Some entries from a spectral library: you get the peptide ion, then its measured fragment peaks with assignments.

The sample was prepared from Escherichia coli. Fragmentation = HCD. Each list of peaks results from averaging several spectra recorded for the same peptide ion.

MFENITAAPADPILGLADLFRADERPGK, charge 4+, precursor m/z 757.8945
	211.14=31% = int(PI)
	213.09=8% = int(DP)
	215.14=14% = int(IT)
	217.14=8%
	227.10=10%
	229.16=27%
	230.11=16%
	235.11=17%
	244.09=7% = int(EN)
	244.13=15% = int(TAA)
	251.12=28% = a2
	263.14=9%
	268.17=9%
	277.12=8% = int(FE)
	279.12=13% = b2
	285.13=11%
	299.06=14%
	326.17=8% = int(DPI)
	326.21=28%
	344.18=52%
	355.16=15% = int(APAD)
	360.19=19%
	391.16=11% = int(FEN)
	395.19=8%
	457.29=10% = y4
	458.23=19%
	522.20=11% = b4
	535.32=9%
	586.33=61% = y5
	588.30=31%
	594.83=21% = y10^2
	623.35=9% = y17^3
	623.69=11% = y17^3 isotope
	635.28=12% = b5
	652.34=8% = y11^2
	687.86=12% = y12^2
	688.36=12% = y26^4
	708.87=19%
	717.72=14% = y20^3
	744.41=11% = y13^2
	744.90=14% = y13^2 isotope
	764.40=7% = y14-NH3^2
	765.41=17%
	772.91=100% = y14^2
	789.37=8% = b7-H2O
	790.35=9% = b7-NH3
	807.37=12% = b7
	829.46=85% = y15^2
	861.37=12%
	861.53=16%
	870.48=16%
	878.41=22% = b8
	886.00=19% = y16^2
	886.50=24% = y16^2 isotope
	926.01=8% = y17-NH3^2
	934.53=97% = y17^2
	959.49=18%
	992.04=17% = y18^2
	992.54=24% = y18^2 isotope
	1027.55=13% = y19^2
	1072.58=15%
	1076.09=27% = y20^2
	1167.57=18%
	1283.72=11%
P(correct): 0.99

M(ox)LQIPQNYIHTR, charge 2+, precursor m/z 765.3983
	101.07=17% = immonium Q
	114.28=3%
	115.09=4%
	129.07=2%
	129.10=6%
	136.08=3% = immonium Y
	147.11=5%
	157.13=4%
	169.13=3%
	175.12=4% = y1
	185.13=3%
	197.13=4% = b2-CH4SO
	198.12=4% = int(PQ-CO)
	214.16=5%
	218.15=12%
	226.12=19% = int(PQ)
	233.13=14% = a2
	261.13=15% = b2
	276.17=4% = y2
	283.14=3%
	297.16=2%
	325.19=11% = b3-CH4SO
	333.18=3%
	357.18=6%
	371.18=2% = b3-H2O
	372.16=3% = b3-NH3
	383.23=5%
	389.19=57% = b3
	391.19=2%
	404.21=3%
	413.23=7% = y3
	438.27=5% = b4-CH4SO
	474.27=7% = a4
	495.18=3%
	502.27=10% = b4
	512.21=29%
	514.77=9% = y8^2
	518.26=4%
	526.31=3% = y4
	598.26=3%
	655.80=3%
	664.30=5%
	664.80=6%
	672.81=14%
	673.31=33%
	756.88=2%
	803.42=3% = y6
	815.40=24%
	816.41=24%
	833.41=3%
	931.47=3% = y7
	975.51=4%
	1010.51=2% = y8-H2O
	1011.50=5% = y8-NH3
	1028.53=100% = y8
	1062.54=11%
	1119.51=7%
	1120.51=12%
	1128.48=3%
	1141.61=13% = y9
	1175.63=4%
	1231.55=3%
	1269.67=6% = y10
	1345.62=3%
P(correct): 0.99

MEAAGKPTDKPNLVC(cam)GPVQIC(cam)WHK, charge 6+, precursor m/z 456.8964
	101.07=13% = immonium Q
	104.05=64% = immonium M
	110.07=35% = immonium H
	115.09=11%
	116.02=20%
	117.10=10%
	120.08=10%
	127.09=12% = int(GP-CO)
	129.07=7% = int(AG)
	129.10=100% = y1-H2O
	130.07=7%
	130.09=14% = y1-NH3
	133.04=51% = immonium C(cam)
	147.11=21% = y1
	155.08=22% = int(GP)
	159.09=10% = immonium W
	169.13=45% = int(PV-CO)
	170.06=12%
	171.11=8%
	173.09=7%
	175.12=9%
	186.12=58% = int(GK)
	188.07=36%
	196.14=7%
	197.13=28% = int(PV)
	197.16=10%
	212.10=21% = int(PN)
	214.15=11%
	225.16=37%
	233.10=72% = a2
	257.16=21% = int(AGK)
	261.09=63% = b2
	266.16=20% = y2-H2O
	272.12=7% = int(EAA)
	284.17=33% = y2
	315.64=7% = y4^2
	324.15=17% = int(WH)
	324.23=11%
	332.13=18% = b3
	356.52=21% = y8^3
	385.21=9%
	427.21=25%
	427.70=51% = y6-NH3^2
	439.26=16%
	444.29=14%
	446.23=9%
	470.25=23% = y3
	475.59=9%
	484.18=11% = int(C(cam)WH)
	485.75=15% = y7^2
	533.32=11%
	533.81=7%
	534.27=19% = y8^2
	547.31=12%
	562.79=8% = y9^2
	582.84=19%
	630.28=40% = y4
	725.34=7%
	738.42=7%
	743.37=34% = y5
	766.41=10%
	854.40=16%
	871.42=24% = y6
	970.49=9% = y7
P(correct): 0.99

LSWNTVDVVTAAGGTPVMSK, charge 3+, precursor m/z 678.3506
	145.10=15% = int(TA-CO)
	147.08=8%
	147.11=12% = y1
	155.08=7% = int(TA-H2O)
	159.09=34% = immonium W
	169.13=18% = int(PV-CO)
	171.15=9%
	173.09=18% = int(TA)
	173.13=15% = a2
	175.12=12%
	183.11=19% = b2-H2O
	183.15=9%
	185.17=6%
	186.12=10%
	187.11=6%
	197.13=22% = int(PV)
	211.15=9%
	213.09=7%
	215.14=17%
	226.12=7% = int(TAA-H2O)
	227.10=7%
	229.16=12%
	230.11=9%
	234.15=14% = y2
	239.18=20%
	243.13=10%
	244.13=61% = int(TAA)
	263.14=22%
	274.12=7% = int(SW)
	282.18=8%
	328.17=7% = int(PVM)
	336.23=17%
	365.18=27% = y3
	369.19=8% = b3-H2O
	397.21=15%
	440.25=12%
	449.23=6%
	458.23=7%
	484.32=20%
	501.25=8% = b4
	525.25=7%
	549.29=16%
	561.31=60% = y5
	570.27=9%
	584.28=7% = b5-H2O
	602.30=7% = b5
	662.35=9% = y6
	683.35=12% = b6-H2O
	701.37=14% = b6
	719.38=26% = y7
	758.39=17% = y8-H2O
	776.40=100% = y8
	784.37=8%
	798.38=9% = b7-H2O
	799.37=7% = b7-NH3
	816.39=31% = b7
	829.42=13% = y9-H2O
	847.44=61% = y9
	897.45=20% = b8-H2O
	900.46=6% = y10-H2O
	915.46=21% = b8
	918.47=23% = y10
	1019.52=24% = y11
	1097.56=9% = b10-H2O
P(correct): 0.99